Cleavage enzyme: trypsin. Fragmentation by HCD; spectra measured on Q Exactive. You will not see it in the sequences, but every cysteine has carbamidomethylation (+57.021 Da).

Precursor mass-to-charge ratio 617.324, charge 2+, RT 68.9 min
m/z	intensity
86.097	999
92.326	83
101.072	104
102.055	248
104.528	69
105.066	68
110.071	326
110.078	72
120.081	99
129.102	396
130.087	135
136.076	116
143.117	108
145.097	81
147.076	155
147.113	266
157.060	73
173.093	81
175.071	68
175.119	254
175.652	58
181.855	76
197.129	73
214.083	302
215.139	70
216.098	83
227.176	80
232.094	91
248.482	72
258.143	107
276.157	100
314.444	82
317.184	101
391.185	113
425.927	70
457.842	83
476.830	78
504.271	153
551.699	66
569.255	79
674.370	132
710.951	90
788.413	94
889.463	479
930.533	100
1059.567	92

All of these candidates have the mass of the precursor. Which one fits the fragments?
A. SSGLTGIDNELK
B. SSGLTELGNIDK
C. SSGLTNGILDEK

C: SSGLTNGILDEK. b and y ions matched in the spectrum: 6 for A, 6 for B and 10 for C.

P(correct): 99%
Fragment matches: 147.113 y1, 276.157 y2, 391.185 y3, 504.271 y4, 674.370 y6, 788.413 y7, 889.463 y8, 1059.567 y10, 175.071 b2, 232.094 b3, 129.102 y1-18, 130.087 y1-17, 258.143 y2-18, 157.060 b2-18, 214.083 b3-18, 147.076 a2, 197.129 internal LT-18, 215.139 internal LT, 216.098 internal TN, 227.176 internal IL, 86.097 immonium L/I, 102.055 immonium E